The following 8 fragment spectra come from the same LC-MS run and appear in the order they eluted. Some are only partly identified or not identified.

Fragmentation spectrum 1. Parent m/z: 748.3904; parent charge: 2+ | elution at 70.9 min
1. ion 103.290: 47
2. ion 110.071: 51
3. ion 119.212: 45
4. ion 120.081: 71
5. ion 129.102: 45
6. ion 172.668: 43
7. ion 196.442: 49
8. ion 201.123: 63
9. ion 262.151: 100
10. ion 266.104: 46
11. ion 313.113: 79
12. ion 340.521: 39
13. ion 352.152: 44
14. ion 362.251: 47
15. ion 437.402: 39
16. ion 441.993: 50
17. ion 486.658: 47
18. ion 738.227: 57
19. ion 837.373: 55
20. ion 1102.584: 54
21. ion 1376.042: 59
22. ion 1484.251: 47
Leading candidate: KQTLSELMRM(ox)SR
Estimated probability: 30%
Close rivals: KQTLSELM(ox)RMSR (25%)
Measured neutral mass: 1494.766 Da
Fragment assignments under the best match:
y2	262.15

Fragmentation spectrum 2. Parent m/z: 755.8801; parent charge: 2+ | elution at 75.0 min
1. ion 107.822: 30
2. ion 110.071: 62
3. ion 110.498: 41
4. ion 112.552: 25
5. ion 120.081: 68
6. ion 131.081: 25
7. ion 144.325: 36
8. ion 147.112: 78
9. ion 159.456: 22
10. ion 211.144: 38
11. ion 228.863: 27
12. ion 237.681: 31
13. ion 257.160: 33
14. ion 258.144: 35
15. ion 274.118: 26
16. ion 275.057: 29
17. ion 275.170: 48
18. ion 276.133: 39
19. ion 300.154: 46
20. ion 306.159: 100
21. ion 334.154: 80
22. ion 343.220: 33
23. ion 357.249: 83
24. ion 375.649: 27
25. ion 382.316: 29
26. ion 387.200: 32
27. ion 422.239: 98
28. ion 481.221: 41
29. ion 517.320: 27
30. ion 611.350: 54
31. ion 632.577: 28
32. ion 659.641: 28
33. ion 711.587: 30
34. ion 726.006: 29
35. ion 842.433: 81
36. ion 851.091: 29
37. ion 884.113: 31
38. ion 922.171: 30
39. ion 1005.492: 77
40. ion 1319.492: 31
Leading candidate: unidentified
Measured neutral mass: 1509.746 Da

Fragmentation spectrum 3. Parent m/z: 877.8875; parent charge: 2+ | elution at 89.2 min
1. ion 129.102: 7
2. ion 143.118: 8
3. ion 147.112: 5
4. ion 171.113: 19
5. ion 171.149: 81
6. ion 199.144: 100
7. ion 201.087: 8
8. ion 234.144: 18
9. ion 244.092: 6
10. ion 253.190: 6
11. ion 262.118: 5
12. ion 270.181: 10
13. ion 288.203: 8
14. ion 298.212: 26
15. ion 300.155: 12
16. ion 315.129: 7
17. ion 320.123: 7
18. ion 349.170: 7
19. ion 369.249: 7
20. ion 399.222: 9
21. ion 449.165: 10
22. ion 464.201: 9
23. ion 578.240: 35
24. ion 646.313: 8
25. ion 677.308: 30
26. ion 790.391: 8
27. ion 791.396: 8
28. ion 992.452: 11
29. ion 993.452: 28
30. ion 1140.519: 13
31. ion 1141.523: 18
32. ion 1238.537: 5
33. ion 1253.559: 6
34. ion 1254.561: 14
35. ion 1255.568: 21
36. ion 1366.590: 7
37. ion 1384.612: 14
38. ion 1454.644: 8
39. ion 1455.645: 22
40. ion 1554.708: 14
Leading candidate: unidentified
Measured neutral mass: 1753.760 Da

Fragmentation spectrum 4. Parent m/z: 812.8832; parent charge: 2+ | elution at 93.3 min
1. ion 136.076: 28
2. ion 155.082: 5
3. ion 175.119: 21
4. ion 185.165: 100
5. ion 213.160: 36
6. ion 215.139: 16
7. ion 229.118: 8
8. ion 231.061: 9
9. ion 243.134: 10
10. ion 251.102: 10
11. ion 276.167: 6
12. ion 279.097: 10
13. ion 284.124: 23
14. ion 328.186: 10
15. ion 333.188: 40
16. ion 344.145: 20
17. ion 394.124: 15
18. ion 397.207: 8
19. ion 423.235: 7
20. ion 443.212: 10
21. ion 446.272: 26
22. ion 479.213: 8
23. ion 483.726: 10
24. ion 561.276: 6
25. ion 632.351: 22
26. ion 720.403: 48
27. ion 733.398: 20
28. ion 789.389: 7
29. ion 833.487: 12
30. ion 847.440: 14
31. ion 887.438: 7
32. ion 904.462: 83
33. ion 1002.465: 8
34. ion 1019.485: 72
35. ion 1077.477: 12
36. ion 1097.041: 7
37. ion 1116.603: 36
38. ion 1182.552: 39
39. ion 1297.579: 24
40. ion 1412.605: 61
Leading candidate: unassigned
Measured neutral mass: 1623.752 Da

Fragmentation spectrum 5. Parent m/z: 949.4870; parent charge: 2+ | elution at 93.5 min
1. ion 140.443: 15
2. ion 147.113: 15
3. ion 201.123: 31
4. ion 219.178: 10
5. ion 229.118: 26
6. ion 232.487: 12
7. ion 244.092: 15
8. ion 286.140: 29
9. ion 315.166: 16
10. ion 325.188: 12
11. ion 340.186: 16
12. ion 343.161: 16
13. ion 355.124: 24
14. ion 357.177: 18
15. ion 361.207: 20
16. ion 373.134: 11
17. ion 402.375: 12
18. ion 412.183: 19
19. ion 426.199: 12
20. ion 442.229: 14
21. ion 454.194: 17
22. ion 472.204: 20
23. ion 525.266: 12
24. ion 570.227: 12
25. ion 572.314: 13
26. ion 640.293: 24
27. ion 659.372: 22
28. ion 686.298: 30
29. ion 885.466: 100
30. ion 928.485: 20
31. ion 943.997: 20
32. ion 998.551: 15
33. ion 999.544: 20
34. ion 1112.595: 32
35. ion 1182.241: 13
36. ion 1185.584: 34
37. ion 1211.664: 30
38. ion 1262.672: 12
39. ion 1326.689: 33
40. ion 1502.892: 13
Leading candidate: unidentified
Measured neutral mass: 1896.959 Da

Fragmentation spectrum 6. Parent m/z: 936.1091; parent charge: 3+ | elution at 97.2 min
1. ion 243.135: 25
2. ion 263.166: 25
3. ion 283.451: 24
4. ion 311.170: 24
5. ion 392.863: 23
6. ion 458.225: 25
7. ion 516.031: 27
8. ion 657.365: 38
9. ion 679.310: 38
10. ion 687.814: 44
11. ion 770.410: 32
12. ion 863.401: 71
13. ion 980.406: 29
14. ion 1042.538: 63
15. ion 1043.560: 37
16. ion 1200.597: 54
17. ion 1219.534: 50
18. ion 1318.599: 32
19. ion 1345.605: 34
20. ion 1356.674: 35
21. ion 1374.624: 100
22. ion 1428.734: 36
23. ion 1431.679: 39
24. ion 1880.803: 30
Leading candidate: unassigned
Measured neutral mass: 2805.305 Da

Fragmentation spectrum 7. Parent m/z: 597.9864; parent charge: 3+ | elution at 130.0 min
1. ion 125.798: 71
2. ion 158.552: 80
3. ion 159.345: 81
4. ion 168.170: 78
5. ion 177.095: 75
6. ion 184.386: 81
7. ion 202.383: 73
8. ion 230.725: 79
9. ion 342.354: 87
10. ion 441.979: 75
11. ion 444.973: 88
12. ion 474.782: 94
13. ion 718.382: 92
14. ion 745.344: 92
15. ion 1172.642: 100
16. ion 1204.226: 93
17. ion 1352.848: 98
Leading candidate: none found
Measured neutral mass: 1790.937 Da

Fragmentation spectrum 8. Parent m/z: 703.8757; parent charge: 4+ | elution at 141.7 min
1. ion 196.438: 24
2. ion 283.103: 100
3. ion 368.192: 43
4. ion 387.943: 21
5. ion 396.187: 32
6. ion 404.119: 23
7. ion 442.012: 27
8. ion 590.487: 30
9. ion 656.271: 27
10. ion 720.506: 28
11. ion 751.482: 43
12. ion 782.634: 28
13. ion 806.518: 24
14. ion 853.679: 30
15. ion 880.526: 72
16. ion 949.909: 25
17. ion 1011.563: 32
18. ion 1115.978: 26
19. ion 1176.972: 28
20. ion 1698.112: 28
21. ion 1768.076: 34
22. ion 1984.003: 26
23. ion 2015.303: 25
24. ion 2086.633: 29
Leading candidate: no peptide assigned
Measured neutral mass: 2811.474 Da

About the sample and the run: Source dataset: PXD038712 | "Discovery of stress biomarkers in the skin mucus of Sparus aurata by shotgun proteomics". The specimen is from Sparus aurata. Recorded for this sample: material: skin mucus; treatment: hypoxia. Proteolysis was carried out with trypsin. Measured on Q Exactive.